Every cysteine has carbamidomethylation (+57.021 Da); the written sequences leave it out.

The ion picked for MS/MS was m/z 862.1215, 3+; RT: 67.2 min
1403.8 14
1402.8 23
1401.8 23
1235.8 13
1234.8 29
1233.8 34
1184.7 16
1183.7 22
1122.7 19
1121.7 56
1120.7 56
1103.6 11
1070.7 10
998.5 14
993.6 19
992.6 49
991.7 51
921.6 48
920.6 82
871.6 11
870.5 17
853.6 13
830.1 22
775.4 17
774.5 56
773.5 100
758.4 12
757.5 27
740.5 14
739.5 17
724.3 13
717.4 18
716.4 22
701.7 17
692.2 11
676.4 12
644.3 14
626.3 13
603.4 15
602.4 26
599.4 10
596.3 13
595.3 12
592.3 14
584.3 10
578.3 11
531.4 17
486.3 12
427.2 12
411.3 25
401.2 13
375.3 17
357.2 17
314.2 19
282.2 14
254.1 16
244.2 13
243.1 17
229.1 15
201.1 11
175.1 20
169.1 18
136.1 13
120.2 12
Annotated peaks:
m/z 120.2: immonium F
m/z 175.1: y1
m/z 375.3: y3
m/z 401.2: b4
m/z 531.4: y4
m/z 602.4: y5
m/z 626.3: b6-18
m/z 644.3: b6
m/z 676.4: b13^2
m/z 701.7: y13^2
m/z 716.4: y6
m/z 739.5: b7-18
m/z 757.5: b7
m/z 773.5: y7
m/z 774.5: y7 isotope
m/z 870.5: b8
m/z 871.6: b8 isotope
m/z 920.6: y8
m/z 921.6: y8 isotope
m/z 991.7: y9
m/z 998.5: b9
m/z 1103.6: y10-17
m/z 1120.7: y10
m/z 1183.7: b11
m/z 1184.7: b11 isotope
m/z 1233.8: y11
m/z 1234.8: y11 isotope
m/z 1401.8: y13
m/z 1402.8: y13 isotope
Ranking:
1. GTLEDQIIQANPALEAFGNAK(+27.99)TVR (highly likely)
Modifications: formylation on K21
Chemical formula: C112H182N32O38
Monoisotopic mass: 2583.3293 Da
Mass error: +5.2 ppm
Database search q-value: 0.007
Residues whose order the peaks leave open: G1-E4, D5-Q6, A10-N11, P12-A13, T22-V23

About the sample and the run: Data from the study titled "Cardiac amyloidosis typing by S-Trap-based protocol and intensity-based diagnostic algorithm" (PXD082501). Derived from Homo sapiens. Conditions of this sample: material: endomyocardial biopsy, amyloid-rich microdissected area; clinical group: cardiac amyloidosis; extract: S-Trap tryptic digest. Digestion enzyme: trypsin. The instrument was Orbitrap Fusion, and the fragmentation method was HCD. The fragment scans are low resolution (about ±0.5 m/z).